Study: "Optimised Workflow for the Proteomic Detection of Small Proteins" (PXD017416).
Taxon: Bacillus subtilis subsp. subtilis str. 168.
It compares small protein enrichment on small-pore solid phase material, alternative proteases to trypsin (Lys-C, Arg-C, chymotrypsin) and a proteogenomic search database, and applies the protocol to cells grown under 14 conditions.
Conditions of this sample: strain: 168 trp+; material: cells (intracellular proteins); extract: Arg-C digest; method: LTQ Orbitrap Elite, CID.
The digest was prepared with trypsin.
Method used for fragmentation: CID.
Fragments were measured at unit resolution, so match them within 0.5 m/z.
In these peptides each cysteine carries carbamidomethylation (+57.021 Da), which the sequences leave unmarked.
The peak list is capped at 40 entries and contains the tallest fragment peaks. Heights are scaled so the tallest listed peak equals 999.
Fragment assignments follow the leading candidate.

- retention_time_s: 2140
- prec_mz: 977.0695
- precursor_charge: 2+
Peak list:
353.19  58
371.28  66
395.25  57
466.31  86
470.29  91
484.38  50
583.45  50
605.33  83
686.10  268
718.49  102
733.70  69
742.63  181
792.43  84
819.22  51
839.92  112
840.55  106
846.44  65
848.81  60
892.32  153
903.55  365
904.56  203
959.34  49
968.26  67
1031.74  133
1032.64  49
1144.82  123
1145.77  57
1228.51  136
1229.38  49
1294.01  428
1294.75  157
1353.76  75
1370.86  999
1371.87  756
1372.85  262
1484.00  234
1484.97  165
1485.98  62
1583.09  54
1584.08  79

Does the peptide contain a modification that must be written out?
No, none.

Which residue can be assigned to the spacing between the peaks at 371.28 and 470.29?
Taking the difference yields 99.01, in agreement with valine (V), residue mass 99.07.

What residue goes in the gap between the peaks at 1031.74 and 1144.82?
Taking the difference yields 113.08, in agreement with leucine or isoleucine (L/I), residue mass 113.08.

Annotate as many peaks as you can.
- 605.33: y6+
- 718.49: y7+
- 846.44: y8+
- 903.55: y9+
- 1031.74: y10+
- 1144.82: y11+
- 1370.86: y13+
- 686.10: y13++
- 1484.00: y14+
- 742.63: y14++
- 1583.09: y15+
- 848.81: y16++
- 892.32: y17++
- 371.28: b4+
- 470.29: b5+
- 583.45: b6+
- 1353.76: y13-NH3+
- 733.70: y14-H2O++
- 353.19: b4-H2O+
- 792.43: y15++ or b8-NH3+
- 968.26: precursor-H2O++
- 1145.77: y11+ M+1
- 1371.87: y13+ M+1
- 1484.97: y14+ M+1

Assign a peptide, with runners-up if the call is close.
1) AVSLVLPELKGKLNGGAMR (confidence 0.99)

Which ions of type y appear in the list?
y6, y7, y8, y9, y10, y11, y13, y14, y15, y16 and y17.